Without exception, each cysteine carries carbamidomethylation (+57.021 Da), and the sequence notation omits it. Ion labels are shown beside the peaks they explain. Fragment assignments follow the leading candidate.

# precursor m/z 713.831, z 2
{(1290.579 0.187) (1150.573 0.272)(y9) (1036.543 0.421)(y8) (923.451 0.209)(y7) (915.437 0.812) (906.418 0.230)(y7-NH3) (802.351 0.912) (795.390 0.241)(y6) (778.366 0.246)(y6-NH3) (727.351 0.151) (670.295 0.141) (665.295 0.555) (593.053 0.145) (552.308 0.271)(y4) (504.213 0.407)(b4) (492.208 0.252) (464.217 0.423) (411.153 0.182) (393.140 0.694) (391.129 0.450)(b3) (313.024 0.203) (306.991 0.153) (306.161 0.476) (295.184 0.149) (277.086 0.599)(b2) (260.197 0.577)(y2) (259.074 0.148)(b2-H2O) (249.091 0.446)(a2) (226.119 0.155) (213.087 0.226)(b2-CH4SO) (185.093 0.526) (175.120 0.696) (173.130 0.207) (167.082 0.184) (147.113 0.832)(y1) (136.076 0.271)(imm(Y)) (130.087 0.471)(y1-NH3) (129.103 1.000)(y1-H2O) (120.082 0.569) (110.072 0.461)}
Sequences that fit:
  M(ox)ENLQQDYELK (prob. 99%)
Molecular formula: C60H95N15O23S
Monoisotopic mass: 1425.6446 Da
Precursor neutral mass: 1425.647 Da
Order taken from the database: M1-E2, Q6-D7, Y8-E9

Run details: Organism(s): Homo sapiens. Sample conditions: strain: HEK293T; material: cells; method: Q Exactive, data-dependent MS/MS. The proteins had been digested by trypsin. The method of fragmentation was HCD.